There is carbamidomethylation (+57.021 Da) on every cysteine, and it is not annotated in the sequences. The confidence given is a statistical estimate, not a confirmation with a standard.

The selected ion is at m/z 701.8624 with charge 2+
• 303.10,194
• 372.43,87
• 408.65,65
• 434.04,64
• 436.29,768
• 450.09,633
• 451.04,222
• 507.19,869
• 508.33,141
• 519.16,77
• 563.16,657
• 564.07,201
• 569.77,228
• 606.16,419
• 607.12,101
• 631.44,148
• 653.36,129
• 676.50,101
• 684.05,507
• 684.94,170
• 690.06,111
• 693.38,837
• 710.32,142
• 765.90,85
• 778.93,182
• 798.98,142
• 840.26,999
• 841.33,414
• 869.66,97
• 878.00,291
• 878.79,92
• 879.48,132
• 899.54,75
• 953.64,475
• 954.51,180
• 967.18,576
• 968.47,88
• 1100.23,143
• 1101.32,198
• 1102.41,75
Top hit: [+26.0157]-YLFIFSVANM[+15.9949]R [90%]
Calculated monoisotopic mass: 1401.7115 Da | Mass error: -0.9 ppm | Bonds covered: 7 of 10 | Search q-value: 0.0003 | Source protein: mRNA turnover protein 4 homolog (MRTO4, Q9UKD2) | Order taken from the database: Y1-L2, N9-R11
Assigned peaks:
b_2 303.10
y_3 436.29
b_3 450.09
b_3 isotope 451.04
y_4 507.19
y_4 isotope 508.33
b_4 563.16
b_4 isotope 564.07
y_5 606.16
y_5 isotope 607.12
b_5 710.32
y_7 840.26
y_7 isotope 841.33
y_8 953.64
y_8 isotope 954.51
b_8 967.18
y_9 1100.23

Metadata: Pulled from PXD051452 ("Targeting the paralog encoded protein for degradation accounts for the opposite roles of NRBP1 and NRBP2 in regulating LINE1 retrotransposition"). This one is from Homo sapiens. Sample details: strain: MCF-7; material: cells; extract: immunoprecipitate, in-gel trypsin digest. Proteins were subjected to digestion with trypsin. Fragment m/z values are accurate only to about 0.5.